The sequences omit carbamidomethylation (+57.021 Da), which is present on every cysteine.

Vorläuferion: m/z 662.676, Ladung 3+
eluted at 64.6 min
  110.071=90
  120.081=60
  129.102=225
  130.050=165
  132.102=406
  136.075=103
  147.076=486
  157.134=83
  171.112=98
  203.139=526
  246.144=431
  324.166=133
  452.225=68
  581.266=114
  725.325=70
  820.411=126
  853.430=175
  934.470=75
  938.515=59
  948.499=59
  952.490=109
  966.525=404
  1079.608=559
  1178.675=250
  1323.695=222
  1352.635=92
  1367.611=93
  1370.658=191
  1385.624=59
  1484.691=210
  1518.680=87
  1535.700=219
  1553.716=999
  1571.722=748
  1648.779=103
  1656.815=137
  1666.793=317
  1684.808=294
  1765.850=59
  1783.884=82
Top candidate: SVHQEGSKVSTTENSLVAL (99%)
Modifications: none; Formula: C83H140N24O32; Calculated monoisotopic mass: 1985.0065 Da; Matched intensity: 57%; Order not fixed by the main ion series: S1-H3, G6-S7, S10-E13
Ion assignments:
110.071 immonium H
132.102 y1
171.112 int(VA)
203.139 y2
324.166 b3
452.225 b4
581.266 b5
725.325 b7
853.430 b8
934.470 b9-H2O
952.490 b9
1352.635 b13-H2O
1370.658 b13
1484.691 b14
1553.716 b15-H2O
1571.722 b15
1656.815 a16
1666.793 b16-H2O
1684.808 b16
1765.850 b17-H2O
1783.884 b17

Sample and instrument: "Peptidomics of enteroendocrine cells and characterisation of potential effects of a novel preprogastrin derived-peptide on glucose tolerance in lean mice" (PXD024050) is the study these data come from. This sample is of Mus musculus origin. Measurement was carried out with no protease digestion. The peptides were measured on Q Exactive.